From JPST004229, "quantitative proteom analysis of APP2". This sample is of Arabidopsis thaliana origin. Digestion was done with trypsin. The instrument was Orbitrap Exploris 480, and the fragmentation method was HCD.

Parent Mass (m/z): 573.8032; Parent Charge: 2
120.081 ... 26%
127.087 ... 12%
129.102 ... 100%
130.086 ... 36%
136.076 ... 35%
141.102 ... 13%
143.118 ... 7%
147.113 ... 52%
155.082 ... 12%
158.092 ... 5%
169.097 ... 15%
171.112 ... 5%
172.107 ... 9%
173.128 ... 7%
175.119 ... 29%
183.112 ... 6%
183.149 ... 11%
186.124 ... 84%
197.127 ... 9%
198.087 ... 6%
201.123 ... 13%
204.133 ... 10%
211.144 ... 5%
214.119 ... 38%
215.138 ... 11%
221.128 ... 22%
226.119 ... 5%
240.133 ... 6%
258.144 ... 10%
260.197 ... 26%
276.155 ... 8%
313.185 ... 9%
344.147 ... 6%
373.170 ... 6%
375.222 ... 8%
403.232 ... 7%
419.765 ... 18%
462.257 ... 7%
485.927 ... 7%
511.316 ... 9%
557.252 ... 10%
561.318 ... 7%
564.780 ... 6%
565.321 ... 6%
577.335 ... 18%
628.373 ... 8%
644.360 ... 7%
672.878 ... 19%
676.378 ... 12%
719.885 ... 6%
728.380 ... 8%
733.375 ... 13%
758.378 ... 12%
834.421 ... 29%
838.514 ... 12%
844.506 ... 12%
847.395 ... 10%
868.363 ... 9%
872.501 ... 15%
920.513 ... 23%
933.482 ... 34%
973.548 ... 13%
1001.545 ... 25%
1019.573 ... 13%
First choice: NVVTGDVSDLK
Probability correct: 99%
Mods: none; Chemical formula: C48H83N13O19; Calculated mass: 1145.5928 Da; Intensity explained: 45%; Measured neutral mass: 1145.592 Da; Stretches of unproven order: N1-V2, G5-D6
Annotation:
  147.11 y1
  260.20 y2
  375.22 y3
  462.26 y4
  561.32 y5
  733.38 y7
  834.42 y8
  933.48 y9
  214.12 b2
  313.19 b3
  129.10 y1-H2O
  130.09 y1-NH3
  186.12 a2
  240.13 internal VTG-H2O
  258.14 internal VTG
  373.17 internal VTGD